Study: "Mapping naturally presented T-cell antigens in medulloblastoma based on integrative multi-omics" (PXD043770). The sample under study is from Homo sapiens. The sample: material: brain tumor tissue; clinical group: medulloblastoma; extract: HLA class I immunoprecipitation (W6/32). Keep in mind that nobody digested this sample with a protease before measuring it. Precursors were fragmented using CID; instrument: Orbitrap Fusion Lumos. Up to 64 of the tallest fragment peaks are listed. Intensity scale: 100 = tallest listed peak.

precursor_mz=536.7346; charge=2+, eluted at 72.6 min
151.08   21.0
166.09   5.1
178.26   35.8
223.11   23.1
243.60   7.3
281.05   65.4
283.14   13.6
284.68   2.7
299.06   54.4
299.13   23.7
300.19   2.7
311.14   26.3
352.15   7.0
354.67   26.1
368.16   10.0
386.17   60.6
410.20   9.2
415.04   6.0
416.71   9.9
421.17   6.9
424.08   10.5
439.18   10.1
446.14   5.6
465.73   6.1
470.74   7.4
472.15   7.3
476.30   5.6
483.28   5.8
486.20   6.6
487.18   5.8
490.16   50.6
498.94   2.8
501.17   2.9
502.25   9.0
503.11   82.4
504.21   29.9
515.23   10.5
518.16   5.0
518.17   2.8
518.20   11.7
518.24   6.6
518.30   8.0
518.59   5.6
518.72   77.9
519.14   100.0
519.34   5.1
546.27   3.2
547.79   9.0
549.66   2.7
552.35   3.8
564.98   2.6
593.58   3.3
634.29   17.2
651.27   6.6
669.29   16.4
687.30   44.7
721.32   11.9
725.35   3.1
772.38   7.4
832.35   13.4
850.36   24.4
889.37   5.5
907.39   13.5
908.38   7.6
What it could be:
1. SYTSTFYGF (prob. 0.99)
PTMs: none; Mass error: -0.3 ppm; Matched intensity: 26%; Cleavages seen: 5 of 8; Protein match: Fibrocystin-L (PKHD1L1, Q86WI1); Organism: Homo sapiens; Measured neutral mass: 1071.455 Da
Marked peaks:
y1	166.09
y2	223.11
b3	352.15
y3-H2O	368.16
y3	386.17
b4-H2O	421.17
b4	439.18
y4-H2O	515.23
y5	634.29
b6-H2O	669.29
b6	687.30
y6	721.32
b7-H2O	832.35
b7	850.36
b8-H2O	889.37
b8	907.39